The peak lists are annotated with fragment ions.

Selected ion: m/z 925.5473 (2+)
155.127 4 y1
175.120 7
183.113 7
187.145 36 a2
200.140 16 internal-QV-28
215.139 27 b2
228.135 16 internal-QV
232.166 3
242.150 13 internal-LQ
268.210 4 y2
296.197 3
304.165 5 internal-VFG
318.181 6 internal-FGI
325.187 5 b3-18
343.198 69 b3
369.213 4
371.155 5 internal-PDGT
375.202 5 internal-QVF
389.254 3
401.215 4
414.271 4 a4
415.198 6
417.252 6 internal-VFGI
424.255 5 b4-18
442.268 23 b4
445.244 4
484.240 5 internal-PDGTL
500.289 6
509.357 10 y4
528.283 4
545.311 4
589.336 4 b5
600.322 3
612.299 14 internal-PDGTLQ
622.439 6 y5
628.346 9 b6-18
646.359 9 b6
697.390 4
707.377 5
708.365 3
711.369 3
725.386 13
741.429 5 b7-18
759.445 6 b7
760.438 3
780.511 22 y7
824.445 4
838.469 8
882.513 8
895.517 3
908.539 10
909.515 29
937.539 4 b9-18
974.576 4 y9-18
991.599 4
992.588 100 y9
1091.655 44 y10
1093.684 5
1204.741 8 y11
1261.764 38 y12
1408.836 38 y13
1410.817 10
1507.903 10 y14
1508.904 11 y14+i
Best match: TLQVFGIVPDGTLQLLK(+8) - 99%
Mods: a heavy SILAC label on K17; Theoretical neutral mass: 1849.0804 Da; Mass error: -0.2 ppm; Share of listed intensity explained: 78%; Backbone bonds with an ion: 12 of 16; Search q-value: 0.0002; From protein: S-phase kinase-associated protein 2 (SKP2, Q13309); Location: 364-380; Species: Homo sapiens; Measured neutral mass: 1849.080 Da; Residues whose order the peaks leave open: T1-L2, P9-D10, G11-T12, Q14-L15

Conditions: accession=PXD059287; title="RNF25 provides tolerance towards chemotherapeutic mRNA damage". Sample origin: Homo sapiens. Recorded for this sample: strain: HAP1; material: cells; dose: 5 µM; time: 4 hours; extract: diGly (ubiquitin remnant) peptide enrichment. Cleaved with trypsin. Instrument = Q Exactive Plus; fragmentation = HCD.